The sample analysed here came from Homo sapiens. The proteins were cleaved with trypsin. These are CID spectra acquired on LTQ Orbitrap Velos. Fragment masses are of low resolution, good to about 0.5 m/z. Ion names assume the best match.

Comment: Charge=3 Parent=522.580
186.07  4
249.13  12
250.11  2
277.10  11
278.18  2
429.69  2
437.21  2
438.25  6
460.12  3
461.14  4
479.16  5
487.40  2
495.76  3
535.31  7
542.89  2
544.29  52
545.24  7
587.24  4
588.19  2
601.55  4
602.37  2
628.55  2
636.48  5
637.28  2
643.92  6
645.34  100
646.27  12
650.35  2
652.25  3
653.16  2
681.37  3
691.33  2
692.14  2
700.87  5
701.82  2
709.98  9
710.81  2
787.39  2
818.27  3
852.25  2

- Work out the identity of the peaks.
  y4: 438.25
y6: 681.37
y7: 818.27
y9++: 495.76
y10++: 544.29
y12++: 645.34
y13++: 709.98
b2: 277.10
b4: 479.16
y10-H2O++: 535.31
y13-H2O++: 700.87
b4-H2O: 461.14
a2: 249.13

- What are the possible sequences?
  FESDPATHNEPGVR[Label:13C(6)15N(4)]
Reliability: 99%
Alternatives: nothing close

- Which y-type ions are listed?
  y4, y6, y7, y9, y10, y12 and y13.